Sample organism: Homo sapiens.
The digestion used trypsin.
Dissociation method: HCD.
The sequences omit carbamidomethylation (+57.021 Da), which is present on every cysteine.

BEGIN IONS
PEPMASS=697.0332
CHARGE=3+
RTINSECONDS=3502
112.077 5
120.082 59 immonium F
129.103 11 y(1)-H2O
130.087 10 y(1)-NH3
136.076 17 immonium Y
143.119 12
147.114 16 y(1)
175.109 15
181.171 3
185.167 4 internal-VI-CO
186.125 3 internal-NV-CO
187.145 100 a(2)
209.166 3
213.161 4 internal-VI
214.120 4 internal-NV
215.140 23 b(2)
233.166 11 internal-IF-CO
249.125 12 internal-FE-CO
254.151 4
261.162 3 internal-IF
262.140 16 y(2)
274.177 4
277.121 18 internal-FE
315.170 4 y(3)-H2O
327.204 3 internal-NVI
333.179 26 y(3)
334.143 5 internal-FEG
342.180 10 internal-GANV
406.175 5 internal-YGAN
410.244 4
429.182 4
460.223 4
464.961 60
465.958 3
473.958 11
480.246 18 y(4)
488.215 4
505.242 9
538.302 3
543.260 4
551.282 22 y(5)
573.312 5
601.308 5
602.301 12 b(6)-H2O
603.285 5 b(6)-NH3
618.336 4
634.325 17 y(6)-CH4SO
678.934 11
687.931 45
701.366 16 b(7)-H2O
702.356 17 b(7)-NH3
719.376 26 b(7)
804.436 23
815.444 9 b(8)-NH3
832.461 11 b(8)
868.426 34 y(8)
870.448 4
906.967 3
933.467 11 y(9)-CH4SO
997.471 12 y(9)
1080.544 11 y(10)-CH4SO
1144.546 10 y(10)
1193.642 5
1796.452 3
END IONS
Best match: TLYGANVIIFEGIM(+15.99)AFADK [0.99]
Molecular formula: C97H149N21O28S; Monoisotopic mass: 2088.0602 Da; Mass error: +8.4 ppm; Share of listed intensity explained: 70%; Bonds covered: 11 of 18; Precursor neutral mass: 2088.078 Da; Order not shown by the fragments: T1-L2, Y3-V7, G12-M14